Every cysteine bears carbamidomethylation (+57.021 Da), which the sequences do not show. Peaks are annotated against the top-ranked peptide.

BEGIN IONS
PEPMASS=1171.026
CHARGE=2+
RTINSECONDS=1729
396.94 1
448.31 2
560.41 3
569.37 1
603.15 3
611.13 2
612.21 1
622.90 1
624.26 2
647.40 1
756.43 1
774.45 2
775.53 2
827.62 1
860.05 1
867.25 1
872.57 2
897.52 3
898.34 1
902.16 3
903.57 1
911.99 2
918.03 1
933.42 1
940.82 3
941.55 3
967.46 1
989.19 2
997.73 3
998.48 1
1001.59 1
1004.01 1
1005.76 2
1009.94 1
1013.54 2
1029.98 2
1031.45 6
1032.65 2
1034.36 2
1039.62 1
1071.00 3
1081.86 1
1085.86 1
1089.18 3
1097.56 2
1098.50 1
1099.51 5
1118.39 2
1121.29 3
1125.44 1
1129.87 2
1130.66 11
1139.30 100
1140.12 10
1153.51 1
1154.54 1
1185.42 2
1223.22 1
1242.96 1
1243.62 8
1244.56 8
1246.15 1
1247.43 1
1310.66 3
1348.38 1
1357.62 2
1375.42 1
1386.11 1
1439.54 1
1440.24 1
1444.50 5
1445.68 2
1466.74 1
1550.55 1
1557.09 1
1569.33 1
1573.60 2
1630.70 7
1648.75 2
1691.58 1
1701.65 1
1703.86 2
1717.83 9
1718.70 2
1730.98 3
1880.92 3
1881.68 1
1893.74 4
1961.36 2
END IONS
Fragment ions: y5 at 611.13, y8 at 1031.45, y10 at 1243.62, y11 at 1357.62, y12 at 1444.50, y13 at 1573.60, y14 at 1630.70, y15 at 1717.83, y16 at 1880.92, y16^2 at 940.82, y17^2 at 997.73, y18^2 at 1071.00, b8 at 897.52, b12 at 1310.66, b16 at 1893.74, y5 iso1 at 612.21, b8 iso1 at 898.34, y8 iso1 at 1032.65, y10 iso1 at 1244.56, y12 iso1 at 1445.68, y15 iso1 at 1718.70
Peptide call: AEM[Oxidation]LYSGESNPDEKYYMGIK (99%)
Mods: oxidation on M3; Backbone bonds with an ion: 12 of 19; Species: Trypanosoma brucei; Precursor neutral mass: 2340.037 Da; Order not shown by the fragments: A1-E2, P11-D12, E13-Y15, M17-K20

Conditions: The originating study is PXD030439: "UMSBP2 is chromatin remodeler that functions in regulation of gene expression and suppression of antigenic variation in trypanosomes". The sample was taken from Trypanosoma brucei. The study examines whether the Trypanosoma brucei zinc-finger protein UMSBP2 acts as a chromatin remodeler. Proteins binding UMSBP2 were captured from cell lysate on an affinity column carrying UMSBP2, eluted with high salt, separated by SDS-PAGE, and gel bands were identified by LC-MS/MS. Sample conditions: material: cell lysate; treatment: affinity pull-down with TbUMSBP2 bait; extract: high-salt eluate, SDS-PAGE gel band, tryptic digest. Protein digestion was performed with trypsin. Instrument: LTQ Orbitrap; fragmentation: CID. Fragment m/z values are accurate only to about 0.5.